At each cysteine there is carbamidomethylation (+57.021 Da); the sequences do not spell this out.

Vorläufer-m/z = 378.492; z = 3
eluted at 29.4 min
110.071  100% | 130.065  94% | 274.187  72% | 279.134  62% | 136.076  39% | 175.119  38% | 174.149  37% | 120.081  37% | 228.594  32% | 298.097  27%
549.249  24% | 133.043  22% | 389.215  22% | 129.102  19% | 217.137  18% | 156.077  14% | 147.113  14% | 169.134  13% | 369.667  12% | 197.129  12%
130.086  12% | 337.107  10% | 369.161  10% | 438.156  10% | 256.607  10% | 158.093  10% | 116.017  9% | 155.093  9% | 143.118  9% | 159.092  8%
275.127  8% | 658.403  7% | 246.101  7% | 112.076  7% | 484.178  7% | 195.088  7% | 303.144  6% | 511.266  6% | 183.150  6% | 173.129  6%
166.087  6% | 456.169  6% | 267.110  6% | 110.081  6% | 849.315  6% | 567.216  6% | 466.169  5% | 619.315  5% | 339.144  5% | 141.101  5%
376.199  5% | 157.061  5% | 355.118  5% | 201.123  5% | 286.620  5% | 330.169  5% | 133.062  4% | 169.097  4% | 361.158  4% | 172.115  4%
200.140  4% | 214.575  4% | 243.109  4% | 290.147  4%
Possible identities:
#1 HCWTCDVR (99%)
Mods: only the fixed ones | Chemical formula: C46H68N16O14S2 | Explained intensity: 35% | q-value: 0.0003 | Taxon: Homo sapiens | Measured neutral mass: 1132.454 Da | Cleavage: one end was not made by the enzyme | Residues whose order the peaks leave open: H1-C2
Fragment matches: 110.071 [H immonium], 133.043 [C(cam) immonium], 158.093 [y1-NH3], 159.092 [W immonium], 175.119 [y1], 274.187 [y2], 275.127 [y4²⁺], 298.097 [b2], 389.215 [y3], 466.169 [b3-H2O], 484.178 [b3], 549.249 [y4], 567.216 [b4-H2O]

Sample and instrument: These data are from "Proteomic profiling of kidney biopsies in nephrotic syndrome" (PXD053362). Derived from Homo sapiens. Sample conditions: material: laser-microdissected kidney biopsy tissue (FFPE); clinical group: idiopathic nephrotic syndrome. Protease: trypsin. Note that the data were acquired on Orbitrap Exploris 480 with HCD fragmentation.